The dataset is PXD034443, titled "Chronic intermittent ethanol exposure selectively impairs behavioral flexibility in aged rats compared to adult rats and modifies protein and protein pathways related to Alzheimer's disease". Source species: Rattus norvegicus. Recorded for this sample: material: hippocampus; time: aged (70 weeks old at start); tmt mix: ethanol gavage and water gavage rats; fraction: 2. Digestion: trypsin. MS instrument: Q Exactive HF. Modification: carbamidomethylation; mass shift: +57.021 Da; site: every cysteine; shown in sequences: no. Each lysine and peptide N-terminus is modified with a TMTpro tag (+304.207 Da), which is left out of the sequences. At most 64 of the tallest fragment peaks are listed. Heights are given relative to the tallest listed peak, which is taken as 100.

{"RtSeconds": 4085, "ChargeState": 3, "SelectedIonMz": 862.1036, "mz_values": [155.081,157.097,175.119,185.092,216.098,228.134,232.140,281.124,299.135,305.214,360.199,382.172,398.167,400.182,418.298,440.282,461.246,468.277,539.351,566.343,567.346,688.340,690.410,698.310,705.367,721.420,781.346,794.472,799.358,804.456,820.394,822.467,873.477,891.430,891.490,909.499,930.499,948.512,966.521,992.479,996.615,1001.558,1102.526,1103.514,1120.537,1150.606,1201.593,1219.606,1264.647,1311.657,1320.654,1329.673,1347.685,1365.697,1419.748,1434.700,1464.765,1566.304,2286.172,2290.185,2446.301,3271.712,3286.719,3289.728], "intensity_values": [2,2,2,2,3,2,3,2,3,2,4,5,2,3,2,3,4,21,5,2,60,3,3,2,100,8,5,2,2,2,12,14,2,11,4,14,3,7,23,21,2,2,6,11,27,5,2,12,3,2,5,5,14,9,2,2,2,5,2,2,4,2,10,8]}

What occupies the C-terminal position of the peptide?
It is arginine (R).

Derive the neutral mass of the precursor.
2583.289 Da, i.e. (m/z − 1.00728) × 3.

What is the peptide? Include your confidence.
YVPGTSGPSNTVQTADPFTGAGR, secure

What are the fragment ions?
internal PG 155.081; internal PS-CO 157.097; y1 175.119; internal PS 185.092; internal NT 216.098; internal VQ 228.134; y2 232.140; internal PSN-H2O 281.124; internal PSN 299.135; cleaved tag 305.214; y4 360.199; internal PSNT 400.182; a1 440.282; y5 461.246; b1 468.277; a2 539.351; b2 567.346; y7-NH3 688.340; y7 705.367; b4 721.420; a5 794.472; b5-H2O 804.456; y8 820.394; b5 822.467; y9 891.430; b6-H2O 891.490; b6 909.499; b7-H2O 948.512; b7 966.521; y10 992.479; y11-H2O 1102.526; y11-NH3 1103.514; y11 1120.537; b9 1150.606; y12-H2O 1201.593; y12 1219.606; b10 1264.647; y13 1320.654; b11-H2O 1347.685; b11 1365.697; y14 1434.700; b12 1464.765

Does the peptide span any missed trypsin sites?
Missed sites: 0.